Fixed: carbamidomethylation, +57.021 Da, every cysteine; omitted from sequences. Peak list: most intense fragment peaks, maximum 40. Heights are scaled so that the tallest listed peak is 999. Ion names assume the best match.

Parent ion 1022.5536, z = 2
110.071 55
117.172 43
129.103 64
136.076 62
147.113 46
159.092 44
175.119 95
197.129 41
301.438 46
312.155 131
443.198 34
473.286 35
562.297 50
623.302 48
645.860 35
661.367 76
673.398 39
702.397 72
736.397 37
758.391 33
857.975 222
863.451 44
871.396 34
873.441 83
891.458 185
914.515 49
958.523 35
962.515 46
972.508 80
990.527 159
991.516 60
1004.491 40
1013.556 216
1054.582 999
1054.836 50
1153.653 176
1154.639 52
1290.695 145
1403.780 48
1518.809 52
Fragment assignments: 175.119 is y1 +R, 473.286 is y4 +QAV, 673.398 is y6 +SL, 1054.582 is y9 +PFH, 1153.653 is y10 +V, 1290.695 is y11 +H, 645.860 is y11++, 1403.780 is y12 +L, 702.397 is y12++, 1518.809 is y13 +D, 857.975 is y15++ +PV, 914.515 is y16++ +L, 891.458 is b8, 990.527 is b9 +V, 312.155 is b3-H2O, 623.302 is b6-H2O, 736.397 is b7-H2O, 873.441 is b8-H2O, 972.508 is b9-H2O, 1013.556 is parent-H2O++, 197.129 is internal-PV, 562.297 is internal-PVDLH, 661.367 is internal-PVDLHV, 110.071 is imm(H)
Proposed peptides:
  ESLPVDLHVPFHSLQAVR (near certain)
Elemental formula: C93H146N26O26
Source protein: Carboxypeptidase A1 (cpa1, Q4VBJ2)
Protein positions: 59-76
Organism: Danio rerio
Neutral mass: 2043.093 Da
Residues the ladder does not order: E1-S2, P4-V5, P10-H12, S13-L14, Q15-V17

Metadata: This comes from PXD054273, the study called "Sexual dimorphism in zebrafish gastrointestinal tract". Organism: Danio rerio. Conditions of this sample: material: gastrointestinal tract. Proteolysis was carried out with trypsin. Fragmentation: HCD; instrument: Q Exactive HF.